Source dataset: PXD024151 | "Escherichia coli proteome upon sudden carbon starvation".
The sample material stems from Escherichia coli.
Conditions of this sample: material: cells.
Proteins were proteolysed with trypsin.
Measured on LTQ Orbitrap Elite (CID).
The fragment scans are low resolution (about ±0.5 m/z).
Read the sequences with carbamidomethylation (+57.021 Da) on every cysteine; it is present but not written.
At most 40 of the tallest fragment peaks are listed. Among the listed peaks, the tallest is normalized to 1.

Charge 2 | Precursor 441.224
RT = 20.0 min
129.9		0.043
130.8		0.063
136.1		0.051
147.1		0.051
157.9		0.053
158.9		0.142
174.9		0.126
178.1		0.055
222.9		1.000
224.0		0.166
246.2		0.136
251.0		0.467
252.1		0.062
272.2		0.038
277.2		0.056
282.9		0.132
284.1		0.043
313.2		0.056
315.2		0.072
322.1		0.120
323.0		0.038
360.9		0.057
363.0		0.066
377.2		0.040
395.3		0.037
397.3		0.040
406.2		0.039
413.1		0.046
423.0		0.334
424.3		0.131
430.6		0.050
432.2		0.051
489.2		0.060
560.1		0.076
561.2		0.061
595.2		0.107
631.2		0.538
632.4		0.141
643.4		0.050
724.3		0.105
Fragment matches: 147.1 y1 +K; 246.2 y2 +V; 489.2 y4 +QD; 560.1 y5 +A; 631.2 y6 +A; 251.0 b2 +SY; 322.1 b3 +A; 129.9 y1-NH3; 222.9 a2; 432.2 precursor-H2O 2+; 136.1 Y immonium; 632.4 y6 M+1
Top hit: SYAAQDVK
Certainty: near certain
Competing matches: n/a
Mods: none
Formula: C38H60N10O14
Calculated mass: 880.4290 Da
Backbone bonds with an ion: 5 of 7
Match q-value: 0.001
Protein match: RNase E specificity factor CsrD (csrD, P13518)
Species: Escherichia coli